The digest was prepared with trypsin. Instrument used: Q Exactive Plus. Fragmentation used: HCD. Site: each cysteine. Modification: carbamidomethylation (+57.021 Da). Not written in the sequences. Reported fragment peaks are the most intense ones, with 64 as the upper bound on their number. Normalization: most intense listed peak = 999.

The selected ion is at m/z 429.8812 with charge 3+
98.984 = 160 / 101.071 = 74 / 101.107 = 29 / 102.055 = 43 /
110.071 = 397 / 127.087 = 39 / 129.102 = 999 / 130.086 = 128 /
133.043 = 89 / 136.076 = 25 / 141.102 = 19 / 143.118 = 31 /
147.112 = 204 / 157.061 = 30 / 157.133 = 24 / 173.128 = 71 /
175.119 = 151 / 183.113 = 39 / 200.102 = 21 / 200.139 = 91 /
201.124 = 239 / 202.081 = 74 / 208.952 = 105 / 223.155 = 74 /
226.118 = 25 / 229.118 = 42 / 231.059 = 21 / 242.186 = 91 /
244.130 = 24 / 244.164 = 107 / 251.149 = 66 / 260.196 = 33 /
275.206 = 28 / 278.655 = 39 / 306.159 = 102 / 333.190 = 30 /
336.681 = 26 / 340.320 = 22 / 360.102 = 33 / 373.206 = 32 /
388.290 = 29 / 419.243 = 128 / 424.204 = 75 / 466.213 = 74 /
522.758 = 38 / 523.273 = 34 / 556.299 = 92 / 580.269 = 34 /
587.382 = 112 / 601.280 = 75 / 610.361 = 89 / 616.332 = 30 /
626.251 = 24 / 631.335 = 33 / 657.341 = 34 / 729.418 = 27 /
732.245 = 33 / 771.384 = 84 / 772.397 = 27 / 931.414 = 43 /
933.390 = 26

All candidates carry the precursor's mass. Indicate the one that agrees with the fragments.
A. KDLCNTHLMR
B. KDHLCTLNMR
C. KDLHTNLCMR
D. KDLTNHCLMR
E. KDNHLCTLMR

Answer A: KDLCNTHLMR. Number of matched b and y ions: 12 for A, 5 for B, 7 for C, 8 for D and 6 for E.

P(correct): 99%
Identified fragments: 101.107 a1, 110.071 Imm-H, 133.043 Imm-C(cam), 175.119 y1, 226.118 b2-H2O, 244.130 b2, 278.655 y4^2, 306.159 y2, 419.243 y3, 424.204 prec-NH3^3, 466.213 y7^2, 522.758 y8^2, 556.299 y4, 580.269 y9^2, 657.341 y5, 771.384 y6, 931.414 y7